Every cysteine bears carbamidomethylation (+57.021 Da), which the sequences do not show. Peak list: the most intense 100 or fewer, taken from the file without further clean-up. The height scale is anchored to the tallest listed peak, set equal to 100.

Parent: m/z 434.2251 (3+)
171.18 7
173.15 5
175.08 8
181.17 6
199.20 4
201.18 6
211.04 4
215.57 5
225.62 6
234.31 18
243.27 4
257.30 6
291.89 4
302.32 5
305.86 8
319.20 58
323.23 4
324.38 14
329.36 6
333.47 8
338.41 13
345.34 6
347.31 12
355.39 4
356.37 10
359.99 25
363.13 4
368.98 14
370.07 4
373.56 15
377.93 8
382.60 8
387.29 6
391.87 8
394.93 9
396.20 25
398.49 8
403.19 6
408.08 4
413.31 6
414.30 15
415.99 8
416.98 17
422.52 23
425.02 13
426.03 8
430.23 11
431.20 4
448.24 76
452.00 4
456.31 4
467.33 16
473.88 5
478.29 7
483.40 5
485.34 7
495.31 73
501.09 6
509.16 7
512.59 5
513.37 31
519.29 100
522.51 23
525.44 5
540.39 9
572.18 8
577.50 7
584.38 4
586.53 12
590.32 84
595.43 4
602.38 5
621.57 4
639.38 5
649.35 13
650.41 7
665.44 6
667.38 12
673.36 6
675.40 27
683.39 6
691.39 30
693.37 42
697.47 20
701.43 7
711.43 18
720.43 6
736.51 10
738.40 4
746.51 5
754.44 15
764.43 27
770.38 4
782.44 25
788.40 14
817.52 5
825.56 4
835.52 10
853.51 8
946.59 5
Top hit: EQRVPTAAEGSR
Confidence: confident, 99%
PTMs: none
Theoretical neutral mass: 1299.6531 Da
Share of listed intensity explained: 54%
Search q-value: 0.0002
Neutral mass: 1299.653 Da
Annotated peaks: {"175.08": "y1", "319.20": "y3", "347.31": "b6-H2O²⁺", "356.37": "b6²⁺", "394.93": "y8²⁺", "396.20": "b3-H2O", "414.30": "b3", "430.23": "y4-H2O", "448.24": "y4", "495.31": "b4-H2O", "513.37": "b4", "519.29": "y5", "522.51": "y10²⁺", "586.53": "y11²⁺", "590.32": "y6", "691.39": "y7", "693.37": "b6-H2O", "711.43": "b6", "764.43": "b7-H2O", "782.44": "b7", "788.40": "y8", "835.52": "b8-H2O", "853.51": "b8"}

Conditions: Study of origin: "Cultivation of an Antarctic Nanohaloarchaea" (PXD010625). Recorded for this sample: run type: fraction series; organism: Candidatus Nanohaloarchaeum antarcticus with Halorubrum lacusprofundi (enrichment co-culture); material: cells (whole cell protein extract); extract: SDS-PAGE gel slice, in-gel trypsin digest; fraction: gel slice 95-175 kDa. The proteins had been digested by trypsin. MS used: Orbitrap Fusion Lumos. Fragments were measured at unit resolution, so match them within 0.5 m/z.